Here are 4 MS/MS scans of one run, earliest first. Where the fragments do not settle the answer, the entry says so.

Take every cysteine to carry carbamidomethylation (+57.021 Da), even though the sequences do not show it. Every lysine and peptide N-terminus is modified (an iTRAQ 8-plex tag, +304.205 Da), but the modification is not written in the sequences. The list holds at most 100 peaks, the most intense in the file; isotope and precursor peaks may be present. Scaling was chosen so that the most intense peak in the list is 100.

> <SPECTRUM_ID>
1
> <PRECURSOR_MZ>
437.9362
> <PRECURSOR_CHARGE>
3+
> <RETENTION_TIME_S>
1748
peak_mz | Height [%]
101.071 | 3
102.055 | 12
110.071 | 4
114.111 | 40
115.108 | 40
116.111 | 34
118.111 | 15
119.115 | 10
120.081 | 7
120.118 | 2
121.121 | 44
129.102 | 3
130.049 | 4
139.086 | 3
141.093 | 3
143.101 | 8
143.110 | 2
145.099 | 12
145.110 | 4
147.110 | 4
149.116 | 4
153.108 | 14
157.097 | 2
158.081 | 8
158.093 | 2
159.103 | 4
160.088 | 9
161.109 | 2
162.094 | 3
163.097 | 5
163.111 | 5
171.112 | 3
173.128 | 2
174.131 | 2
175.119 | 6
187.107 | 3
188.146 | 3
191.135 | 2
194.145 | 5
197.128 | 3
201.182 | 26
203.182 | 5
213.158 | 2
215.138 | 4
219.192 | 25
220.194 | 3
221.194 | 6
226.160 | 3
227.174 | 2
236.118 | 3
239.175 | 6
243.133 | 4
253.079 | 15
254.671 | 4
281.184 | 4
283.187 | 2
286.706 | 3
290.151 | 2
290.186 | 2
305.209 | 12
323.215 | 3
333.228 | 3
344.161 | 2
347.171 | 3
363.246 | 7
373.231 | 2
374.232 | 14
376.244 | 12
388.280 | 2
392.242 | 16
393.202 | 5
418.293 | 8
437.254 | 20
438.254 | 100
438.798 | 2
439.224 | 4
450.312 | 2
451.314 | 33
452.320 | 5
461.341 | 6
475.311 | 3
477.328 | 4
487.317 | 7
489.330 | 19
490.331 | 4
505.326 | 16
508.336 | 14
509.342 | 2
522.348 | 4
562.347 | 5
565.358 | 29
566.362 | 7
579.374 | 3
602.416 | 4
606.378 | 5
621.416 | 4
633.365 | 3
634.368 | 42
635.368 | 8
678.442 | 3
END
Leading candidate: SLELGGK (0.70)
Annotated peaks:
121.121  reporter
634.368  b3
115.108  reporter
114.111  reporter
116.111  reporter
451.314  y1
565.358  y3
392.242  b1
505.326  b2
118.111  reporter
508.336  y2
305.209  whole tag
102.055  imm E
119.115  reporter
635.368  b3 isotope
566.362  y3 isotope
487.317  b2-H2O
606.378  a3
452.320  y1 isotope
477.328  a2
254.671  y2(2+)
226.160  y1(2+)
678.442  y4
120.118  reporter
509.342  y2 isotope

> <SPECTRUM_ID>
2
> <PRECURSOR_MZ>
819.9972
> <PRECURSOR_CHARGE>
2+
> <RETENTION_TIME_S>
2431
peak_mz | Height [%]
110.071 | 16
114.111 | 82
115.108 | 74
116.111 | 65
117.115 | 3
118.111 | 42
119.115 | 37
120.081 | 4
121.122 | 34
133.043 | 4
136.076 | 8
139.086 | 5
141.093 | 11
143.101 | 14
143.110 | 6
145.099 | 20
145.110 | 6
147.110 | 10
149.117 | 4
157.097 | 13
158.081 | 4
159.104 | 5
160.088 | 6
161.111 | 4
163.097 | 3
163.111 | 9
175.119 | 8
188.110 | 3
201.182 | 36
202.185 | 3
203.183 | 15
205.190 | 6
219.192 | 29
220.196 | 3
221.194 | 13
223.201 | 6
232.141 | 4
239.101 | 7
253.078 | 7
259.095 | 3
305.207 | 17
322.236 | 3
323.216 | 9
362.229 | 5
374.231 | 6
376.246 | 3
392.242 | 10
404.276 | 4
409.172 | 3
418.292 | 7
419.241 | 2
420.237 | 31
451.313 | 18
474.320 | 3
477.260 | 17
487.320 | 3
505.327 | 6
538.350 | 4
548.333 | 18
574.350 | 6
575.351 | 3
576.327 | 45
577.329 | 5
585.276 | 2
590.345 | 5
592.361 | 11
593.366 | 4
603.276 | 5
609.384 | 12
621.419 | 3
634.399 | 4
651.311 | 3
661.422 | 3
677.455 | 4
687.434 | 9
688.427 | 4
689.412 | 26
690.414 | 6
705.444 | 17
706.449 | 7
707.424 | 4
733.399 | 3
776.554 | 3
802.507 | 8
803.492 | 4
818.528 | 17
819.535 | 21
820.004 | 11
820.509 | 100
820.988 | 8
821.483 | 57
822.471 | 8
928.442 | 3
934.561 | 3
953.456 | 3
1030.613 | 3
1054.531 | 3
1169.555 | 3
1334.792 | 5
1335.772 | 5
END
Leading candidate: SLSLIPDASK (0.85)
Chemical formula: C59[13C]14H127N17[15N]2O22
Mass error: -0.9 ppm
Explained intensity: 36%
Bond coverage: 7 of 9
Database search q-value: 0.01
Organism: Penaeus vannamei
Annotated peaks:
114.111  reporter
115.108  reporter
116.111  reporter
118.111  reporter
119.115  reporter
121.122  reporter
451.313  y1
705.444  b4
609.384  y3
592.361  b3
392.242  b1
687.434  b4-H2O
706.449  b4 isotope
505.327  b2
574.350  b3-H2O
593.366  b3 isotope
677.455  a4
538.350  y2
575.351  b3-H2O isotope
117.115  reporter
1030.613  b7
487.320  b2-H2O
934.561  y6

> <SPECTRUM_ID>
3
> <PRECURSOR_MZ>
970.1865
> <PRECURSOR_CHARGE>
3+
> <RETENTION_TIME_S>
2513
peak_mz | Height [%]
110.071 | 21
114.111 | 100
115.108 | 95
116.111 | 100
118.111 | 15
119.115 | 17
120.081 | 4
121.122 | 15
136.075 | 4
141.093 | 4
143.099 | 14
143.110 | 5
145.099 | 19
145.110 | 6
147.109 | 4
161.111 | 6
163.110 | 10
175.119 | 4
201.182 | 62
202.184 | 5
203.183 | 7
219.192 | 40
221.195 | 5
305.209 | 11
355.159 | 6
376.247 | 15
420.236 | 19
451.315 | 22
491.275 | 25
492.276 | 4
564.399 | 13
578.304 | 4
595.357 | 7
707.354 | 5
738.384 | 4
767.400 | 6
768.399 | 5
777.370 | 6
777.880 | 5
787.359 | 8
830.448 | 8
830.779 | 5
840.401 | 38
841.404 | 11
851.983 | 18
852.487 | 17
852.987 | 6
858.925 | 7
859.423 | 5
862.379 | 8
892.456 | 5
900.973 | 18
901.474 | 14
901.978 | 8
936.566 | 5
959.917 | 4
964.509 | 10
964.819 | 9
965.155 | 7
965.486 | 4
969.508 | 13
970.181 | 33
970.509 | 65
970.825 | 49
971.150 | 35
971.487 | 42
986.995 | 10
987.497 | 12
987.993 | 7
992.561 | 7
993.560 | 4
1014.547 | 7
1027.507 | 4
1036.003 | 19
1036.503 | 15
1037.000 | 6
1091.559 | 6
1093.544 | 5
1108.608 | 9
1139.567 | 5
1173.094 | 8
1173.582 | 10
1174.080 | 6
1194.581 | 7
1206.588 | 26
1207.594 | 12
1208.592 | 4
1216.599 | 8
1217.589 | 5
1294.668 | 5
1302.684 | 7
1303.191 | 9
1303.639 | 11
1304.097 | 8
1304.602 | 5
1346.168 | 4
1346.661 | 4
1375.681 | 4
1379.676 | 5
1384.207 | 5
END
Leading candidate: DTGELRDDIRLPDGDLGSDIK (0.99)
Chemical formula: C109[13C]14H206N34[15N]2O44
Mass error: -0.8 ppm
Explained intensity: 49%
Bond coverage: 10 of 20
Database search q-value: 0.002
Organism: Penaeus vannamei
Annotated peaks:
114.111  reporter
116.111  reporter
115.108  reporter
970.509  p(3+) isotope
970.181  p(3+)
1206.588  b8
451.315  y1
420.236  b1
851.983  y13(2+)
900.973  b13(2+)
119.115  reporter
852.487  y13(2+) isotope
118.111  reporter
121.122  reporter
901.474  b13(2+) isotope
564.399  y2
1207.594  b8 isotope
987.497  b15(2+) isotope
305.209  whole tag
986.995  b15(2+)
964.509  p-NH3(3+)
1108.608  y8
901.978  b13(2+) 2nd isotope
1302.684  y10-H2O
987.993  b15(2+) 2nd isotope
852.987  y13(2+) 2nd isotope
1091.559  b7
707.354  b4
936.566  y6
892.456  b13-NH3(2+)
1208.592  b8 2nd isotope
738.384  b10(2+)
578.304  b3

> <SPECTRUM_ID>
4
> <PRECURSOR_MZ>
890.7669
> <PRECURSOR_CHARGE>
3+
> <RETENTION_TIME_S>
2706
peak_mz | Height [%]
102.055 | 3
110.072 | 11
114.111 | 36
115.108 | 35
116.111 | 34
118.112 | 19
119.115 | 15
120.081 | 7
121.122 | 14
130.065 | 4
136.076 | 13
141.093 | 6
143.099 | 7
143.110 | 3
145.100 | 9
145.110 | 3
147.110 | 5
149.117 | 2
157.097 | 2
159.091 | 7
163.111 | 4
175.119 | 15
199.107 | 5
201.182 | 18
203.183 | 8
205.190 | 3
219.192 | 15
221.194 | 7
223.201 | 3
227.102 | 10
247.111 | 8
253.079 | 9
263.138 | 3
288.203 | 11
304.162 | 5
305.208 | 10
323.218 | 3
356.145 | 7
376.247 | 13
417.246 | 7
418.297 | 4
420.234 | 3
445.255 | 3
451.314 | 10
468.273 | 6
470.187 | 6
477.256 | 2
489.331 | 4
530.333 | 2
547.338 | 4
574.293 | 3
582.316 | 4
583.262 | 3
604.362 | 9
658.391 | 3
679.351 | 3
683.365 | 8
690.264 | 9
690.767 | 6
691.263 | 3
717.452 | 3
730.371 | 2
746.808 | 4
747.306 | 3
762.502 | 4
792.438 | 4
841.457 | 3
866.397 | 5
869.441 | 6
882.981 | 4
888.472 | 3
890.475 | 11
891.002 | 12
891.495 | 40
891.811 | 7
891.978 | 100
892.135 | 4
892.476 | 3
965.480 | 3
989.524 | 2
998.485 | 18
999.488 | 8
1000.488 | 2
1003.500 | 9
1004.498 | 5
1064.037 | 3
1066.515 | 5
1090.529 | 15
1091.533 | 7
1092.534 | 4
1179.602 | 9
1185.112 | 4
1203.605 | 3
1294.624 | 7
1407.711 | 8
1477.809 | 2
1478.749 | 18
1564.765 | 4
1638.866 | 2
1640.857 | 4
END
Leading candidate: YNTWEPEENLSGCQQILER (0.99)
Chemical formula: C108[13C]7H176N31[15N]O39S
Mass error: +3.4 ppm
Explained intensity: 37%
Bond coverage: 13 of 18
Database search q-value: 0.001
Organism: Penaeus vannamei
Annotated peaks:
114.111  reporter
115.108  reporter
116.111  reporter
118.112  reporter
998.485  b5
175.119  y1
119.115  reporter
1090.529  y9
121.122  reporter
136.076  imm Y
1003.500  y8
999.488  b5 isotope
683.365  b3
1091.533  y9 isotope
356.145  internal EPE
417.246  y3
159.091  imm W
869.441  b4
470.187  internal PEEN
468.273  b1
1004.498  y8 isotope
304.162  y2
582.316  b2
1092.534  y9 2nd isotope
658.391  y5
102.055  imm E
1203.605  y10
841.457  a4
1000.488  b5 2nd isotope
530.333  y4

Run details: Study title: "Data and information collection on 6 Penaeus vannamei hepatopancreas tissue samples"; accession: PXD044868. The biological source of the sample is Penaeus vannamei. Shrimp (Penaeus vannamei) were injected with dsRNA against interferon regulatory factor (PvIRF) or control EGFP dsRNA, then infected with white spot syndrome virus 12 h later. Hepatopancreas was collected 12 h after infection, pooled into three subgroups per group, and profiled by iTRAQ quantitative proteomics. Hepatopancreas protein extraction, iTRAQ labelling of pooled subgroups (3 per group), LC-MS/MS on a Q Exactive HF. Experimental condition: material: hepatopancreas; treatment: white spot syndrome virus infection; time: 12 h post infection. Digestion enzyme: trypsin. Which instrument? Q Exactive HF.